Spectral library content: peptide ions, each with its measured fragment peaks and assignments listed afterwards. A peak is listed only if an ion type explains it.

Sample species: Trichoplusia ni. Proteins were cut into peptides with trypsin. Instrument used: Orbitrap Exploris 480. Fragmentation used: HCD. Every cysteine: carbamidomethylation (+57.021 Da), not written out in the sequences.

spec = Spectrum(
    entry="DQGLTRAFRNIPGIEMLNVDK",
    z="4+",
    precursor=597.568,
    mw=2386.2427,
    mz=[129.102, 130.086, 147.113, 227.066, 228.134, 244.093, 262.140, 329.148, 359.175, 361.208, 458.225, 475.251, 580.306, 588.336, 636.844, 705.373, 713.881, 715.393, 715.727, 719.375, 770.422, 826.427, 830.404, 834.943, 835.447, 848.420, 900.466, 1115.573],
    intensity=[114, 66, 164, 91, 74, 132, 311, 45, 45, 148, 65, 254, 87, 299, 82, 135, 1000, 374, 550, 290, 237, 49, 81, 364, 418, 259, 53, 41],
    annotation=["y1-18", "y1-17", "y1", "b2-17", "int NI", "b2", "y2", "int NVD", "int MLN", "y3", "y4-17", "y4", "b10(2+)", "y5", "b11(2+)", "b13-17(2+)", "b13(2+)", "y19(3+)", "y19(3+) 13C", "y6", "b14(2+)", "b15-17(2+)", "y7-18", "b15(2+)", "b15(2+) 13C", "y7", "b16(2+)", "y10"]
)
Conf.: confident

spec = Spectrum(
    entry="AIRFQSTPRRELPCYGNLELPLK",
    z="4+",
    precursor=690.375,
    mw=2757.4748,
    mz=[120.081, 129.102, 130.086, 136.076, 147.113, 157.133, 183.149, 211.144, 260.196, 357.249, 448.249, 470.333, 485.944, 571.636, 599.378, 644.998, 671.872, 683.014, 685.872, 686.120, 686.373, 686.620, 719.899, 720.398, 720.709, 763.723, 801.418, 804.431, 826.503, 833.771, 848.441, 871.462, 871.798, 883.521, 1015.499, 1016.009, 1024.026, 1080.559, 1136.566, 1145.078, 1201.628],
    intensity=[17, 159, 135, 76, 254, 40, 109, 68, 57, 314, 26, 90, 16, 23, 20, 22, 17, 158, 18, 38, 40, 39, 61, 61, 167, 1000, 464, 19, 14, 76, 60, 90, 160, 14, 33, 53, 14, 15, 40, 76, 17],
    annotation=["imm(F)", "y1-18", "y1-17", "imm(Y)", "y1", "a2", "int LP-28", "int LP", "y2", "y3", "b11(3+)", "y4", "b12(3+)", "b14(3+)", "y5", "b16(3+)", "b11(2+)", "b17(3+)", "precursor-18(4+)", "precursor-17(4+)", "precursor-17(4+) 13C", "precursor-17(4+) 13C2", "b12-17(2+)", "b12-17(2+) 13C", "b18(3+)", "b19(3+)", "b20(3+)", "b7", "y7", "b21(3+)", "b14-17(2+)", "b22(3+)", "b22(3+) 13C", "y8", "b17-17(2+)", "b17-17(2+) 13C", "b17(2+)", "b18(2+)", "b19-17(2+)", "b19(2+)", "b20(2+)"]
)
Conf.: confident

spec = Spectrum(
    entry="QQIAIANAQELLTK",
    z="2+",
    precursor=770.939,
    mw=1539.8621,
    mz=[129.102, 147.113, 239.114, 240.097, 248.160, 257.124, 353.181, 361.245, 423.235, 424.217, 474.332, 603.371, 761.935, 916.511, 987.549, 1100.630, 1171.674, 1284.748],
    intensity=[188, 234, 313, 400, 247, 588, 951, 240, 201, 746, 246, 187, 633, 365, 1000, 556, 618, 512],
    annotation=["y1-18", "y1", "b2-18", "b2-17", "y2", "b2", "b3-17", "y3", "b4-18", "b4-17", "y4", "y5", "precursor-18(2+)", "y8", "y9", "y10", "y11", "y12"]
)
Conf.: confident